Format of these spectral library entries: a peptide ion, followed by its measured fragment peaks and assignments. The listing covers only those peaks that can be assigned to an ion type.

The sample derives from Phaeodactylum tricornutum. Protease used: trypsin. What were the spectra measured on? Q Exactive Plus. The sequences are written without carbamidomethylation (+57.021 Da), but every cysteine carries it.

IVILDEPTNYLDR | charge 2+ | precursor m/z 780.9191
(136.075,18) = Y immonium
(175.118,36) = y1
(185.164,64) = a2
(199.179,20) = IL-CO internal
(201.122,5) = LD-CO internal
(213.159,100) = b2
(227.174,12) = IL internal
(229.117,6) = LD internal
(245.075,5) = DE internal
(290.144,5) = y2
(326.242,26) = b3
(342.201,14) = ILD internal
(358.159,7) = LDE internal
(403.228,5) = y3
(439.720,5) = y7^2+
(471.241,4) = ILDE internal
(566.292,5) = y4
(680.331,4) = y5
(861.408,5) = y7-NH3
(878.432,67) = y7
(989.463,7) = y8-H2O
(1007.474,31) = y8
(1122.502,51) = y9
(1235.585,35) = y10
(1348.669,23) = y11
Chance of being right: 0.99